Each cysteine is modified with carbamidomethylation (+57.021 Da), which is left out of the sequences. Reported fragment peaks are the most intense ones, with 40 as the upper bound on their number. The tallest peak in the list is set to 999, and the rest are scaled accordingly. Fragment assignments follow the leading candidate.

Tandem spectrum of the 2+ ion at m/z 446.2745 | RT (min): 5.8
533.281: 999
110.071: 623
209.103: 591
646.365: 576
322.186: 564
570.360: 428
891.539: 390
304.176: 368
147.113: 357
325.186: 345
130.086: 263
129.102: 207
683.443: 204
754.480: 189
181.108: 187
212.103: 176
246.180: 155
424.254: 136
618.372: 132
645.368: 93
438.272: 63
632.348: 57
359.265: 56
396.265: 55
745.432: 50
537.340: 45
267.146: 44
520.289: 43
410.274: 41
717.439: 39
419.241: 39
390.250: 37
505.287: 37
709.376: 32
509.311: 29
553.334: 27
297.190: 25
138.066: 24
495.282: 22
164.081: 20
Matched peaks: 147.113 (y1); 246.180 (y2); 359.265 (y3); 570.360 (y5); 683.443 (y6); 754.480 (y7); 209.103 (b2); 322.186 (b3); 419.241 (b4); 533.281 (b5); 267.146 (b5(2+)); 646.365 (b6); 745.432 (b7); 129.102 (y1-18); 130.086 (y1-17); 553.334 (y5-17); 304.176 (b3-18); 181.108 (a2); 505.287 (a5); 618.372 (a6); 717.439 (a7); 891.539 (precursor); 212.103 (int(PN)); 325.186 (int(IPN)); 424.254 (int(PNLV)); 438.272 (int(IPNL)); 110.071 (Imm-H)
Top hit: HAIPNLVK
P(correct): 0.99
Chemical formula: C41H70N12O10
Precursor mass error: +0.7 ppm
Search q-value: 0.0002
Residues the ladder does not order: none

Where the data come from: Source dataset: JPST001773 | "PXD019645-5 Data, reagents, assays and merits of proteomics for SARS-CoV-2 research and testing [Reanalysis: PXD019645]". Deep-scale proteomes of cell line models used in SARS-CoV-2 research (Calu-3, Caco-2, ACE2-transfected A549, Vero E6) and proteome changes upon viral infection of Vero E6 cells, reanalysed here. The digesting enzyme was trypsin. The mass spectrometer used for acquisition was Orbitrap Fusion Lumos.